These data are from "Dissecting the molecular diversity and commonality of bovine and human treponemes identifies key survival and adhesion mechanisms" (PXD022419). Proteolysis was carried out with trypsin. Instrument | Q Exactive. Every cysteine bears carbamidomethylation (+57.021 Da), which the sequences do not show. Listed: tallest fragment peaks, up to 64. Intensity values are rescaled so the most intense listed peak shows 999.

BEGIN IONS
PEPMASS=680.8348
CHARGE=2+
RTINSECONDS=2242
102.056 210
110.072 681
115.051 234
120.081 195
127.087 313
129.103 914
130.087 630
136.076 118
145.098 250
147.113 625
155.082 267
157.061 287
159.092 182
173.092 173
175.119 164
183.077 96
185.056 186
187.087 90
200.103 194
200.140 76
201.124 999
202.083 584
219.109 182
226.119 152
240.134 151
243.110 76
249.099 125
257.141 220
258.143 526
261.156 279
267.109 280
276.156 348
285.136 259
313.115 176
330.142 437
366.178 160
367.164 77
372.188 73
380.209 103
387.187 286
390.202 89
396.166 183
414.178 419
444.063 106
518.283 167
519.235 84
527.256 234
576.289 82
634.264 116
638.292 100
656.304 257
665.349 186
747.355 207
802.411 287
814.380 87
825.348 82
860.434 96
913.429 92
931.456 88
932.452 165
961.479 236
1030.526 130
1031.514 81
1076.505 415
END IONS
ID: ATAQEILDEENK
Probability: 0.99
Calculated monoisotopic mass: 1359.6518 Da
Precursor error: +2.4 ppm
Matched intensity: 27%
Neutral mass: 1359.655 Da
Annotated peaks: y1 (147.113), y2 (261.156), y3 (390.202), y4 (519.235), y5 (634.264), y6 (747.355), y7 (860.434), b2 (173.092), b4 (372.188), y1-H2O (129.103), y1-NH3 (130.087), b2-H2O (155.082), b3-H2O (226.119), a2 (145.098), immonium E (102.056)
Likely interfering peptide: SNQVEHFLEEK, charge 2, m/z 680.33; its peaks: b2 (202.083), y2 (276.156), b3 (330.142), y4 (518.283), y5 (665.349), y6 (802.411), y7 (931.456), y8 (1030.526)